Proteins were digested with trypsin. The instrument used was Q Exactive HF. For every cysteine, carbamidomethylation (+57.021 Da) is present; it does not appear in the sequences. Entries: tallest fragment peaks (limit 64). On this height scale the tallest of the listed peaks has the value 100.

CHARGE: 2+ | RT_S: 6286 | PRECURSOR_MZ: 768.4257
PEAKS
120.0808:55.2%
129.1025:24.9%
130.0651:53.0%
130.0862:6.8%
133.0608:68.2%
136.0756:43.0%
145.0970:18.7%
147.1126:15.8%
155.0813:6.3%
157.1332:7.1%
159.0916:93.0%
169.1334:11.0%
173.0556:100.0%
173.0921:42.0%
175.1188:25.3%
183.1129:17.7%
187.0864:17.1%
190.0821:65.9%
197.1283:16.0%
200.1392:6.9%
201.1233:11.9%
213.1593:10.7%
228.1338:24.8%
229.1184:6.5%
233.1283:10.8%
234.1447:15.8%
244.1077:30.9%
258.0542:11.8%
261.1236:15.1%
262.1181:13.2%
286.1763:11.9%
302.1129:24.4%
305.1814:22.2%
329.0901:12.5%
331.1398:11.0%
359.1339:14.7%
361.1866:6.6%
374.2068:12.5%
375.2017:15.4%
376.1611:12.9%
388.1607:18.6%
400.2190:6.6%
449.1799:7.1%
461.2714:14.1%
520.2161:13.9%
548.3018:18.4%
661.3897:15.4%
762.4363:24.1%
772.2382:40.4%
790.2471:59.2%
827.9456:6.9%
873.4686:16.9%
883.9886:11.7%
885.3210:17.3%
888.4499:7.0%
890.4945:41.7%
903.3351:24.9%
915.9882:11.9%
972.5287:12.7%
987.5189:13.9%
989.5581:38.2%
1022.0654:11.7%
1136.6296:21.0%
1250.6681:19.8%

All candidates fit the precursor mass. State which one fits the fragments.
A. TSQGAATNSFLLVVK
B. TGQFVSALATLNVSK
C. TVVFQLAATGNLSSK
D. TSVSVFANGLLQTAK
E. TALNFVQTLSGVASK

E
Matched b and y ions by option: 1 for A, 3 for B, 4 for C, 1 for D and 14 for E.

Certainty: high
Labelled peaks:
  147.1126 y1
  234.1447 y2
  305.1814 y3
  461.2714 y5
  548.3018 y6
  661.3897 y7
  762.4363 y8
  890.4945 y9
  989.5581 y10
  1136.6296 y11
  1250.6681 y12
  173.0921 b2
  286.1763 b3
  400.2190 b4
  129.1025 y1-H2O
  130.0862 y1-NH3
  873.4686 y9-NH3
  972.5287 y10-NH3
  155.0813 b2-H2O
  145.0970 a2
  228.1338 int GVA
  361.1866 int NFV
  375.2017 int LNF
  120.0808 F immonium